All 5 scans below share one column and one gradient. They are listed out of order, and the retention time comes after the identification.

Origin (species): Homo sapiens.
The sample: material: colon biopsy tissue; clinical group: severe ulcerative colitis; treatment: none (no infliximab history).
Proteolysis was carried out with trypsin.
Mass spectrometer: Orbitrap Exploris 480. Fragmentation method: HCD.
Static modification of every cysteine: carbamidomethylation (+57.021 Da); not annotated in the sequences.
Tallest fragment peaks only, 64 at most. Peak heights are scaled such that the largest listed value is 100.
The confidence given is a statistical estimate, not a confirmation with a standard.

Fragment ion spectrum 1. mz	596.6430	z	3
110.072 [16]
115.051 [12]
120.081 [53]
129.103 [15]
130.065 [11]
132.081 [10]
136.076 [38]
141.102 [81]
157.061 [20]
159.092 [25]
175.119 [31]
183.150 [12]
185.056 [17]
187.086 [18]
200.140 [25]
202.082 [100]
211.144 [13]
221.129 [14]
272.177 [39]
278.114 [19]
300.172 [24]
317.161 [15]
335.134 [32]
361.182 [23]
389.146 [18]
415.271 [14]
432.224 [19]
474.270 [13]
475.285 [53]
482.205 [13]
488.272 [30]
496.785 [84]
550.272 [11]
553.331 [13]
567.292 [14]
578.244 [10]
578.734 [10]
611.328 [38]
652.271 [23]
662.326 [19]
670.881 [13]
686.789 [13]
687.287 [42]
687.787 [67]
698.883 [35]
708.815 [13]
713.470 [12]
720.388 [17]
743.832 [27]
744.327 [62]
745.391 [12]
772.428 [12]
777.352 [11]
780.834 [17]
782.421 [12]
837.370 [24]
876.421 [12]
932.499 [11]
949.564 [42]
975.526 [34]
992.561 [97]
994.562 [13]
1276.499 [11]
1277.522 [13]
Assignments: 175.119 y1; 361.182 y3; 474.270 y4; 611.328 y5; 782.421 y6; 992.561 y8; 496.785 y8²⁺; 553.331 y9²⁺; 720.388 y12²⁺; 202.082 b2; 975.526 y8-NH3; 488.272 y8-NH3²⁺; 185.056 b2-NH3; 389.146 b4-NH3; 335.134 internal GYN; 482.205 internal NFGY; 110.072 H immonium; 120.081 F immonium; 136.076 Y immonium
Candidate: SNFGYNIPLK[Carbamyl]HLADR (confidence 90%)
Retention time: 59.9 min

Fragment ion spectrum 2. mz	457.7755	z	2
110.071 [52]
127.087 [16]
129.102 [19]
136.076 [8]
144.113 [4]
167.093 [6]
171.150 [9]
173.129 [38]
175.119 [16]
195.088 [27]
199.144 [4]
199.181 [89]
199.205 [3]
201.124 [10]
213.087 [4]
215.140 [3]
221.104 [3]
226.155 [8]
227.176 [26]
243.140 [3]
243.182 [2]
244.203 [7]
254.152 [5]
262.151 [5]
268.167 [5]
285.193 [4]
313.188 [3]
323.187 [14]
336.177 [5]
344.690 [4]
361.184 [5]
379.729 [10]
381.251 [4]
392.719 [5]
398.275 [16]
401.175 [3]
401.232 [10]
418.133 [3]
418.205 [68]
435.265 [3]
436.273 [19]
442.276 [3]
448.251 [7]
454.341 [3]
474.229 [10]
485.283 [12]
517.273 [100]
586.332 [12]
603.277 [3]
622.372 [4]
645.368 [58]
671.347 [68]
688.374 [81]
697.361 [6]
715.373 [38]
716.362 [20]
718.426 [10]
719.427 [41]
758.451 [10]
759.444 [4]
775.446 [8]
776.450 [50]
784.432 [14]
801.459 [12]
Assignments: 175.119 y1; 361.184 y3; 418.205 y4; 517.273 y5; 688.374 y6; 344.690 y6²⁺; 801.459 y7; 401.232 y7²⁺; 227.176 b2; 398.275 b3; 401.175 y4-NH3; 671.347 y6-NH3; 336.177 y6-NH3²⁺; 784.432 y7-NH3; 392.719 y7-NH3²⁺; 381.251 b3-NH3; 199.181 a2; 285.193 internal IK[Carbamyl]
Candidate: IIK[Carbamyl]VGGER (confidence 90%)
Retention time: 16.1 min

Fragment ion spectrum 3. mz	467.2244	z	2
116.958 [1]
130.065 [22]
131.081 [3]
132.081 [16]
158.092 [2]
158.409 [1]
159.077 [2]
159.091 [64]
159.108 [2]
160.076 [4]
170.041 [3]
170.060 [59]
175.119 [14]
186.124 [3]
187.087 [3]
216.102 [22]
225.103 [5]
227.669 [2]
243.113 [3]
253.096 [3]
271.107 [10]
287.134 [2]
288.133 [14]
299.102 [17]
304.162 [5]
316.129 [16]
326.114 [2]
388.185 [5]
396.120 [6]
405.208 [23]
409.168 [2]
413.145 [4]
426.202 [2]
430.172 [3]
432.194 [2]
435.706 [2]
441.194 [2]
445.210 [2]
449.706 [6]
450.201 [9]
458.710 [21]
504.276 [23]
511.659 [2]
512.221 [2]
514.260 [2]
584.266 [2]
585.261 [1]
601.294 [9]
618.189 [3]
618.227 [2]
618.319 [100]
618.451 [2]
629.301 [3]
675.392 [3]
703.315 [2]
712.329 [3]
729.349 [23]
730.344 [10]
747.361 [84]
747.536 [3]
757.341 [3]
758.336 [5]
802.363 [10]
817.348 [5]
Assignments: 175.119 y1; 304.162 y2; 405.208 y3; 504.276 y4; 618.319 y5; 747.361 y6; 316.129 b2; 430.172 b3; 158.092 y1-NH3; 287.134 y2-NH3; 388.185 y3-NH3; 601.294 y5-NH3; 729.349 y6-H2O; 413.145 b3-NH3; 288.133 a2; 458.710 parent-NH3²⁺; 159.091 W immonium
Candidate: WENVTER (confidence 99%)
Retention time: 78.8 min

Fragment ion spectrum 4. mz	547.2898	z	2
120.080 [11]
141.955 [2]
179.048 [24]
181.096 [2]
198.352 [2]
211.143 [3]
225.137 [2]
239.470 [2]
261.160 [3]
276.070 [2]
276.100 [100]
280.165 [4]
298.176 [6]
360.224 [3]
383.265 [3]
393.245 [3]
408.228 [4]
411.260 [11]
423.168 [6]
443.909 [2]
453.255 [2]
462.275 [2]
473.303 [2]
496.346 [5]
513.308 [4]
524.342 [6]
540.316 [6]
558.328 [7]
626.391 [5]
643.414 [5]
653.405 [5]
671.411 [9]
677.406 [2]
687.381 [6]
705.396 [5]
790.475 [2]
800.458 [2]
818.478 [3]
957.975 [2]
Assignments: 179.048 y1; 276.100 y2; 423.168 y3; 211.143 b2; 411.260 b4; 524.342 b5; 671.411 b6; 818.478 b7; 393.245 b4-H2O; 653.405 b6-H2O; 383.265 a4; 496.346 a5; 643.414 a6; 261.160 internal LF; 280.165 internal PTV-H2O; 298.176 internal PTV; 360.224 internal VLF; 408.228 internal LFF; 558.328 internal PTVLF; 705.396 internal PTVLFF; 120.080 F immonium
Candidate: LPTVLFFPC (confidence 99%)
Retention time: 85.7 min

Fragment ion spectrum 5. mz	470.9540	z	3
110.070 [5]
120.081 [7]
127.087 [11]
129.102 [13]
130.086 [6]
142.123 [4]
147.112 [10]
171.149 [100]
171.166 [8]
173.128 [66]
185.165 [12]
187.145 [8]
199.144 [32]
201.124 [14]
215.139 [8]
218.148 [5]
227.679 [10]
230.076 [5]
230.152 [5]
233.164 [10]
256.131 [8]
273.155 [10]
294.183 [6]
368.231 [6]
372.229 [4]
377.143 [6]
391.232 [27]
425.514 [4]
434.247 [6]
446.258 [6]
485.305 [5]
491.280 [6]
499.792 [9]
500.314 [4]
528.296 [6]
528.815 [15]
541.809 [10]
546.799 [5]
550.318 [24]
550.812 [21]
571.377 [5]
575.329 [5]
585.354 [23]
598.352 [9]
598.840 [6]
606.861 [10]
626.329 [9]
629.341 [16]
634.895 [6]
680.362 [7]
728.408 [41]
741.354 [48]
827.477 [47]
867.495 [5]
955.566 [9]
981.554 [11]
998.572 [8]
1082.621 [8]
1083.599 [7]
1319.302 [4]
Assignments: 147.112 y1; 294.183 y2; 391.232 y3; 528.296 y4; 629.341 y5; 728.408 y6; 827.477 y7; 998.572 y8; 499.792 y8²⁺; 550.318 y9²⁺; 606.861 y10²⁺; 199.144 b2; 129.102 y1-H2O; 130.086 y1-NH3; 981.554 y8-NH3; 491.280 y8-NH3²⁺; 541.809 y9-NH3²⁺; 598.352 y10-NH3²⁺; 171.149 a2; 173.128 internal VT-CO; 187.145 internal IT-CO; 201.124 internal VT; 215.139 internal IT; 273.155 internal TK[Carbamyl]; 485.305 internal VITK[Carbamyl]; 110.070 H immonium; 120.081 F immonium
Candidate: VVITK[Carbamyl]VVTHPFK (confidence 90%)
Retention time: 47.4 min